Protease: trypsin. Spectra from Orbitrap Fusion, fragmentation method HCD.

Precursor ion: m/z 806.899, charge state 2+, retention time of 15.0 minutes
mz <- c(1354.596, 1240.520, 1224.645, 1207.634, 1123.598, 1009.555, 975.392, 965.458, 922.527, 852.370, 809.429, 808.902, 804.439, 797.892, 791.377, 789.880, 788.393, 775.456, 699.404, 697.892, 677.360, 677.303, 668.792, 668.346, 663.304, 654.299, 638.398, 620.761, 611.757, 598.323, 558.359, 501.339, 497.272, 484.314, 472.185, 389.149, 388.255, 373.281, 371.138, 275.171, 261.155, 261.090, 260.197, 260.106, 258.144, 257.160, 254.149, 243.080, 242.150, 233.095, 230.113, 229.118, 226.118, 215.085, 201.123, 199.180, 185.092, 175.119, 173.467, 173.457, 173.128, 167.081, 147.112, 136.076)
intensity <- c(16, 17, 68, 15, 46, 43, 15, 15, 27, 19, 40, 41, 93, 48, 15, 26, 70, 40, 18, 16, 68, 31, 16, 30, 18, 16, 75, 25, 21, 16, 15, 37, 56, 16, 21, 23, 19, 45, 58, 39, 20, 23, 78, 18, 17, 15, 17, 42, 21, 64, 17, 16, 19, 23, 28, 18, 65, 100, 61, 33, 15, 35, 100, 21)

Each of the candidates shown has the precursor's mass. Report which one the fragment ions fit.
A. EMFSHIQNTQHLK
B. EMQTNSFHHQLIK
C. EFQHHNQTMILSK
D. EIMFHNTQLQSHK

Candidate B: EMQTNSFHHQLIK. Compare the matched b and y ions: 4 for A, 16 for B, 1 for C and 1 for D.

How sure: near certain
Marked peaks: 147.112 = y1+; 260.197 = y2+; 373.281 = y3+; 501.339 = y4+; 638.398 = y5+; 775.456 = y6+; 922.527 = y7+; 1009.555 = y8+; 1123.598 = y9+; 1224.645 = y10+; 261.090 = b2+; 389.149 = b3+; 975.392 = b8+; 1240.520 = b10+; 620.761 = b10++; 677.303 = b11++; 484.314 = y4-NH3+; 668.346 = y11-NH3++; 243.080 = b2-H2O+; 371.138 = b3-H2O+; 472.185 = b4-H2O+; 611.757 = b10-H2O++; 668.792 = b11-NH3++; 233.095 = a2+; 797.892 = precursor-H2O++; 230.113 = internal QT; 242.150 = internal QL; 260.106 = internal MQ